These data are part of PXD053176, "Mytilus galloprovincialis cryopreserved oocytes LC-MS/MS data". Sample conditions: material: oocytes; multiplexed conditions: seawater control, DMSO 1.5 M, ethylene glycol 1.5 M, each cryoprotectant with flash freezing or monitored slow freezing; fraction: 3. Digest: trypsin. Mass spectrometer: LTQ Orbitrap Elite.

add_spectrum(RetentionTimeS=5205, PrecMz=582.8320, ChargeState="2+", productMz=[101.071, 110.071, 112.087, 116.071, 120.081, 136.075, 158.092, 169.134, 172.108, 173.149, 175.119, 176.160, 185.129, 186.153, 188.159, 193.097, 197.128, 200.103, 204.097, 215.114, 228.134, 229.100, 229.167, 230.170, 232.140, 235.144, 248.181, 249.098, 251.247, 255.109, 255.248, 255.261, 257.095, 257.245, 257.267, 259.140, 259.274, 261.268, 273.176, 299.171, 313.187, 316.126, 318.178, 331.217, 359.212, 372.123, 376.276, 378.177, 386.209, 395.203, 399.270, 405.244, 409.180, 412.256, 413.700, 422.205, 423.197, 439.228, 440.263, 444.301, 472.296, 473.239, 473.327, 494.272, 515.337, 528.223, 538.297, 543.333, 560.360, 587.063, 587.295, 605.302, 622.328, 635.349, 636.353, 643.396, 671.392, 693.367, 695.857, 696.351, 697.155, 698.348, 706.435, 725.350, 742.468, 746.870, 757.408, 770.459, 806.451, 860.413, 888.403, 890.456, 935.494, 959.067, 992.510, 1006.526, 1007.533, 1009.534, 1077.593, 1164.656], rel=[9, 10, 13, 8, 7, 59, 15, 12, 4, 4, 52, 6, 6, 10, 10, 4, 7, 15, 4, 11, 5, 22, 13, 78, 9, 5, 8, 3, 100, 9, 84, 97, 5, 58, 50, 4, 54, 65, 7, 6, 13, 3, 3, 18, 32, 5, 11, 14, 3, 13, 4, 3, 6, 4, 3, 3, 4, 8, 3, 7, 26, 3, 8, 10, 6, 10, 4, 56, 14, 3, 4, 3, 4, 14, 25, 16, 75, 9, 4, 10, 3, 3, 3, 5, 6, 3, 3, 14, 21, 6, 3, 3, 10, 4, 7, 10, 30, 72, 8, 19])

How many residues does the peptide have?
A total of 8 residues.

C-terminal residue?
R (arginine).

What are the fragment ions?
175.119 (y1 +R) | 232.140 (y2 +G) | 395.203 (y3 +Y) | 494.272 (y4 +V) | 622.328 (y5 +Q) | 693.367 (y6 +A) | 806.451 (y7 +L) | 359.212 (b1 +[TMT6plex]-E) | 472.296 (b2 +L) | 543.333 (b3 +A) | 671.392 (b4 +Q) | 770.459 (b5 +V) | 158.092 (y1-NH3) | 215.114 (y2-NH3) | 378.177 (y3-NH3) | 605.302 (y5-NH3) | 331.217 (a1) | 444.301 (a2) | 515.337 (a3) | 643.396 (a4) | 742.468 (a5) | 1164.656 (precursor) | 299.171 (int. AQV) | 313.187 (int. LAQ) | 412.256 (int. LAQV) | 101.071 (Imm-Q) | 112.087 (Imm-R-NH3) | 136.075 (Imm-Y) | 230.170 (intact tag)

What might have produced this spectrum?
[TMT6plex]-ELAQVYGR
ID confidence: 99%
Next best: -